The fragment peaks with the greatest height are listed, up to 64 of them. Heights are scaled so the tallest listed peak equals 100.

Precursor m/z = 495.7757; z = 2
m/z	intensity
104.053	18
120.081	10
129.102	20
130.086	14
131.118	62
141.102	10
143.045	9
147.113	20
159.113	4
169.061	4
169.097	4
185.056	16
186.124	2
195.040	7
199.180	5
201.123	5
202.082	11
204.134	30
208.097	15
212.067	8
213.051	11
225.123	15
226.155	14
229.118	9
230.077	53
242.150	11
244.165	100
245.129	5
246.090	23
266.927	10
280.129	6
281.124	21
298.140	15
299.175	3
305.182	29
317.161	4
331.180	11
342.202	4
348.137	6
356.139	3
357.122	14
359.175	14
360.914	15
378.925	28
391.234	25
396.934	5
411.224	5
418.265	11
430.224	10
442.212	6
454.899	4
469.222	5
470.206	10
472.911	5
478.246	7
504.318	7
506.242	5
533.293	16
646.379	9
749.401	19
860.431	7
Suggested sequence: LQGGMLFPK, high
Precursor mass error: +0.0 ppm | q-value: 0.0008 | Observed mass: 989.537 Da | Cleavage: one end was not made by the enzyme | Residues the ladder does not order: L1-Q2, G4-M5
Peaks accounted for:
imm(M)	104.053
imm(F)	120.081
y(1)-H2O	129.102
y(1)-NH3	130.086
y(1)	147.113
b(2)-NH3	225.123
y(2)-H2O	226.155
b(2)	242.150
y(2)	244.165
internal GGM	246.090
b(3)	299.175
internal GGML	359.175
y(3)	391.234
b(5)-H2O	469.222
b(5)-NH3	470.206
y(4)	504.318
y(7)	749.401
y(8)-NH3	860.431

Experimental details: The sample is from Rattus norvegicus. Scent marks, urine or clitoral gland extracts diluted in 25 mM ammonium bicarbonate, in-solution trypsin digestion; nanoLC C18 (50 cm) 3-40% acetonitrile gradient, Q Exactive or Q Exactive HF, DDA top-10 HCD, label-free quantification. Sample conditions: method: nanoLC-MS/MS, data-dependent acquisition, label-free. Protease for the digest: trypsin.